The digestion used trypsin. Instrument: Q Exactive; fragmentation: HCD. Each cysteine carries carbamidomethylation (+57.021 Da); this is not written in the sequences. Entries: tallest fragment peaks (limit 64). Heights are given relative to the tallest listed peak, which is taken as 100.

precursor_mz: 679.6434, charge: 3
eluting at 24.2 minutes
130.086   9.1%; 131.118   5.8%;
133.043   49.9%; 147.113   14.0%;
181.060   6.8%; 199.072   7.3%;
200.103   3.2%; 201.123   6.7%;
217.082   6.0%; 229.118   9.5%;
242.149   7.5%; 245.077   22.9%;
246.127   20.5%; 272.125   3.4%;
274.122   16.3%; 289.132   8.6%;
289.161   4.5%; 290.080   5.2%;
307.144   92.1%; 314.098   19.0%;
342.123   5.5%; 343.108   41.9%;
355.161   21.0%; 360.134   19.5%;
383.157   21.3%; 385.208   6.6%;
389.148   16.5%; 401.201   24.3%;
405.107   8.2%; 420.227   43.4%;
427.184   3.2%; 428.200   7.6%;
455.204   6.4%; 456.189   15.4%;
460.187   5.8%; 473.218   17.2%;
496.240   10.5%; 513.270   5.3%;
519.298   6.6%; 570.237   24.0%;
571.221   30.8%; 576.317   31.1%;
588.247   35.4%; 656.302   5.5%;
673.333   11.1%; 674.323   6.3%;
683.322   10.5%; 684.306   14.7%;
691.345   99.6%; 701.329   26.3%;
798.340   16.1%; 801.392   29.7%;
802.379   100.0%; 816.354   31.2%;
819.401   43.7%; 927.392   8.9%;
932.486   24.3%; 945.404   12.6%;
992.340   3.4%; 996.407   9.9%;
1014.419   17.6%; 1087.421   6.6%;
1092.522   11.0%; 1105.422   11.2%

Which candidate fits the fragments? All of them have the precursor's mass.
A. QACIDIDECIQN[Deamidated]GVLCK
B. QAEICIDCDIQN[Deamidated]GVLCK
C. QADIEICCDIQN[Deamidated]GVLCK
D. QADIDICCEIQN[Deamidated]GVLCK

Candidate A, QACIDIDECIQN[Deamidated]GVLCK. Match counts for b and y ions: 17 for A, 11 for B, 10 for C and 11 for D.

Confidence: 0.99
Identified fragments: 802.379 y7-NH3, 691.345 y6, 307.144 y2, 133.043 immonium C(cam), 819.401 y7, 420.227 y3, 343.108 b3-NH3, 588.247 b5, 816.354 b7, 576.317 y5, 571.221 b5-NH3, 701.329 b6, 932.486 y8, 570.237 b5-H2O, 245.077 int(DE), 246.127 int(CI-CO), 360.134 b3, 473.218 b4, 389.148 int(CID), 274.122 int(CI), 798.340 b7-H2O, 456.189 b4-NH3, 684.306 b6-NH3, 147.113 y1, 945.404 b8, 1105.422 b9, 673.333 a6, 1092.522 y9, 683.322 b6-H2O, 229.118 int(ID), 130.086 y1-NH3, 927.392 b8-H2O, 289.132 y2-H2O, 405.107 int(DEC), 242.149 int(IQ), 201.123 int(ID-CO), 385.208 int(N[Deamidated]GVL), 519.298 y4, 1087.421 b9-H2O, 455.204 b4-H2O, 674.323 y6-NH3, 217.082 int(DE-CO), 460.187 int(ACID), 342.123 b3-H2O, 290.080 int(EC), 272.125 int(N[Deamidated]GV), 200.103 b2